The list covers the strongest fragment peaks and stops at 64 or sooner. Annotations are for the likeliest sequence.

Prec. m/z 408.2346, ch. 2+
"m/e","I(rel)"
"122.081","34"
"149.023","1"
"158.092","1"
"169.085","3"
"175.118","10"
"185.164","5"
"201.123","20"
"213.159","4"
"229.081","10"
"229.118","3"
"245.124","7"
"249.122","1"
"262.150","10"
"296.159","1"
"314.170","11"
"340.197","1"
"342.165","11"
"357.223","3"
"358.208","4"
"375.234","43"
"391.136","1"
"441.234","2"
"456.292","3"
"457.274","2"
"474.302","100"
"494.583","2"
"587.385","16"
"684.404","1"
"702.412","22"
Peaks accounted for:
y_4	474.302
y_3	375.234
y_6	702.412
internal LS	201.123
y_5	587.385
b_3	342.165
a_3	314.170
y_1	175.118
b_2	229.081
y_2	262.150
y_2-NH3	245.124
internal IV-CO	185.164
y_3-NH3	358.208
internal IV	213.159
internal DI	229.118
y_3-H2O	357.223
y_4-H2O	456.292
b_4	441.234
y_4-NH3	457.274
y_1-NH3	158.092
y_6-H2O	684.404
Best candidate: (ac)-ADIVLSR (prob. 99%)
Modifications: acetylation on the N-terminus
Error: -0.3 ppm
Matched intensity: 86%
Bonds covered: 6 of 6
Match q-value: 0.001
Protein match: Eukaryotic translation initiation factor 2 alpha subunit (SS50377_11376, V6LW02)
Precursor neutral mass: 814.455 Da
Order not shown by the fragments: none

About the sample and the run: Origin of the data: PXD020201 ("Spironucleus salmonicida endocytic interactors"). The sample was taken from Spironucleus salmonicida. Proteins were digested with trypsin. Spectrometer: Orbitrap Fusion Lumos.